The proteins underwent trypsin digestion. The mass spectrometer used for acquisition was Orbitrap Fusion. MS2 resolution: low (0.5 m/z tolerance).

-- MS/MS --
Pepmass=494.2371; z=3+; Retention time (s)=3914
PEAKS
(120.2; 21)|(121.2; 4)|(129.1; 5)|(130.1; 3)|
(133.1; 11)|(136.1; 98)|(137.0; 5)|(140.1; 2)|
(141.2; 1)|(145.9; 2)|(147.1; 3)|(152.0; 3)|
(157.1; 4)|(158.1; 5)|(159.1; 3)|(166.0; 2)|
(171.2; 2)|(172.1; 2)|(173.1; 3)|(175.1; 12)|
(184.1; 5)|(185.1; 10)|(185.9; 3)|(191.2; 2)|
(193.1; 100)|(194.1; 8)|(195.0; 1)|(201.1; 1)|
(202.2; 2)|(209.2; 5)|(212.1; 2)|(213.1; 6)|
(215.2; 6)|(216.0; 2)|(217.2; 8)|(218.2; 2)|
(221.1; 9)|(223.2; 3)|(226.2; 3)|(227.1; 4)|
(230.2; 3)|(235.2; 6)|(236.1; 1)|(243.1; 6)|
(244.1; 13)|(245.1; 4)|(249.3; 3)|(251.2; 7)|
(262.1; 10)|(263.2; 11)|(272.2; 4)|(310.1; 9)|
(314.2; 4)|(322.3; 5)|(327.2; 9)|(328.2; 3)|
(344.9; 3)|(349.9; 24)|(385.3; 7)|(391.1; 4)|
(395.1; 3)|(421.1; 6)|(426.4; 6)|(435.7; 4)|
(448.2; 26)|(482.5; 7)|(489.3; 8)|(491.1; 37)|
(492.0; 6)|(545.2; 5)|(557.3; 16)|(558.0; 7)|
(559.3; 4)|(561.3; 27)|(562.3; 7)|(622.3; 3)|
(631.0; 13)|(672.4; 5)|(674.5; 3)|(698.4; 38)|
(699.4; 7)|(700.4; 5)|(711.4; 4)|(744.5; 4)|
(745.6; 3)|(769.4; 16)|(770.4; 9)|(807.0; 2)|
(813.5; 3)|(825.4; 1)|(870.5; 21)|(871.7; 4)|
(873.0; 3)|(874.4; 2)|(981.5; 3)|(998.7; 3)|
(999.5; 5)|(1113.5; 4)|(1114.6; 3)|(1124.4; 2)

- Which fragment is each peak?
  F immonium: 120.2
Y immonium: 136.1
y1-NH3: 158.1
y1: 175.1
a2: 193.1
b2: 221.1
y2-H2O: 244.1
y2: 262.1
y5++: 349.9
y6++: 385.3
y7++: 435.7
y3: 448.2
y9++: 557.3
y4: 561.3
y4 isotope: 562.3
y10++: 631.0
y5: 698.4
y5 isotope: 699.4
y6: 769.4
y6 isotope: 770.4
y7: 870.5
y7 isotope: 871.7
y8: 998.7
y9: 1113.5
y9 isotope: 1114.6

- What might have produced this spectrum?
  GYFDQTAHLWSR - 0.99

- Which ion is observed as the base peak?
  mz=193.1; ion=a2; description=the first 2 residues (GY), charge 1+, minus CO

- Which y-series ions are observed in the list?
  y1, y2, y3, y4, y5, y6, y7, y8, y9 and y10.

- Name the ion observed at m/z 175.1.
  m/z 175.1 corresponds to y1, i.e. the last residue (R), charge 1+.

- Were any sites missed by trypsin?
  Count: 0.